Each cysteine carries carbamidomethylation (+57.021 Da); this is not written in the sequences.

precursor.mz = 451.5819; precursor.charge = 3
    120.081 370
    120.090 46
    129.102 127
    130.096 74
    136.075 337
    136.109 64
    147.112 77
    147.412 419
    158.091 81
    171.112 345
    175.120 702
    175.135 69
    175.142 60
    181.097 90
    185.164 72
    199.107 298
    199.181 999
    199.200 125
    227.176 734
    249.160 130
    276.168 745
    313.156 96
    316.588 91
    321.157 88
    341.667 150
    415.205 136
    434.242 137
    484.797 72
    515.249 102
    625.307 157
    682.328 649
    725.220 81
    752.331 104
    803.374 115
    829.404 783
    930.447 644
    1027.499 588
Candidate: LLVPTFGPHDTR - very strong, 99%
Precursor mass error: -0.7 ppm; Share of listed intensity explained: 76%; Order taken from the database: P8-D10
Assigned peaks:
    120.081 370 [immonium F]
    120.090 46 [n/a]
    129.102 127 [n/a]
    130.096 74 [n/a]
    136.075 337 [n/a]
    136.109 64 [n/a]
    147.112 77 [n/a]
    147.412 419 [n/a]
    158.091 81 [y1-NH3]
    171.112 345 [int. PT-CO]
    175.120 702 [y1]
    175.135 69 [n/a]
    175.142 60 [n/a]
    181.097 90 [int. PT-H2O]
    185.164 72 [n/a]
    199.107 298 [int. PT]
    199.181 999 [a2]
    199.200 125 [n/a]
    227.176 734 [b2]
    249.160 130 [n/a]
    276.168 745 [y2]
    313.156 96 [y5²⁺]
    316.588 91 [n/a]
    321.157 88 [n/a]
    341.667 150 [y6²⁺]
    415.205 136 [y7²⁺]
    434.242 137 [n/a]
    484.797 72 [n/a]
    515.249 102 [n/a]
    625.307 157 [y5]
    682.328 649 [y6]
    725.220 81 [n/a]
    752.331 104 [n/a]
    803.374 115 [n/a]
    829.404 783 [y7]
    930.447 644 [y8]
    1027.499 588 [y9]

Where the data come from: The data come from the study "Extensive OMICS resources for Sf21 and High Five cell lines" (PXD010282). Species in the dataset: Spodoptera frugiperda and Trichoplusia ni. Conditions of this sample: strain: High Five; material: cells; extract: tryptic peptides, high pH reversed-phase prefractionated; method: MaxQuant Andromeda peak list, HCD FTMS. Proteins were subjected to digestion with trypsin. Processing: isotope clusters collapsed and converted to charge 1; other peaks left as measured.